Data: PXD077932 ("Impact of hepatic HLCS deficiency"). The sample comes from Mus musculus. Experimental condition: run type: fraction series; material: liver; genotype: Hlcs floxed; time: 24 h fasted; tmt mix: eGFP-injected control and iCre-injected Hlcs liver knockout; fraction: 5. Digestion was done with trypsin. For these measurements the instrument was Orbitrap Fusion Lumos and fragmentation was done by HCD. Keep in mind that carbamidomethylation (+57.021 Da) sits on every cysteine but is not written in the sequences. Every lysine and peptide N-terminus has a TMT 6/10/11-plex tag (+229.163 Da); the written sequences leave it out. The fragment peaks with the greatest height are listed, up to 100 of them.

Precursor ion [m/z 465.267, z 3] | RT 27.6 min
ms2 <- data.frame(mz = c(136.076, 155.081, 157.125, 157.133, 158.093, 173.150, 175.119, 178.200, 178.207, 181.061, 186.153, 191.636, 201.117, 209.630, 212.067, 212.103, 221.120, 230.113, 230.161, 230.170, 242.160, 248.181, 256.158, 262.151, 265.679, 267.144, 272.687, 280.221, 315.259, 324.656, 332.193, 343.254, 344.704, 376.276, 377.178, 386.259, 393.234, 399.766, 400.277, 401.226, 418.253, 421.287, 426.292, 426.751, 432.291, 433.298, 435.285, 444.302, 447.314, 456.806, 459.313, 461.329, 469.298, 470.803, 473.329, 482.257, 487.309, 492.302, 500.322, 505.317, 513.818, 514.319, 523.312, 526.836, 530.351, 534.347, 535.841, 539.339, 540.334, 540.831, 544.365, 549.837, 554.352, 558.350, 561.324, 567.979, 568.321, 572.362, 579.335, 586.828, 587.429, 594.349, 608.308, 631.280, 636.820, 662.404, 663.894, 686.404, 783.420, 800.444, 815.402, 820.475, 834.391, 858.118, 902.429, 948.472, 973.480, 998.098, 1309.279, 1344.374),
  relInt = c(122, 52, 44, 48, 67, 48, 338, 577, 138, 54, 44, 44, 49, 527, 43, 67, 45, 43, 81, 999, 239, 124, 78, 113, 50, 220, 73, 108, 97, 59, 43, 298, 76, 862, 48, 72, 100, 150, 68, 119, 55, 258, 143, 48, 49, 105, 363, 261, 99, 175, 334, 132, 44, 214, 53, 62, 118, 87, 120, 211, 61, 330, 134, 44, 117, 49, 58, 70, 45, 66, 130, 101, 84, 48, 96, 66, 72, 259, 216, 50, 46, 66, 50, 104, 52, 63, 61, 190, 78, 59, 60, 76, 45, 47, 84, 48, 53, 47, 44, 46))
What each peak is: y1 +K (376.276) | y2 +M(ox) (523.312) | y3 +A (594.349) | b1 +I (343.254) | b2 +T (444.302) | b3 +Q (572.362) | b4 +N (686.404) | b5 +N (800.444) | y2-CH4SO (459.313) | y3-CH4SO (530.351) | b2-H2O (426.292) | b3-H2O (554.352) | b5-NH3 (783.420) | a1 (315.259) | a3 (544.365) | whole tag (230.170)
Interpretation: ITQNNAM(ox)K, probability 0.99
Matched intensity: 32%
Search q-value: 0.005
Species: Mus musculus
Measured neutral mass: 1392.779 Da
Order not shown by the fragments: none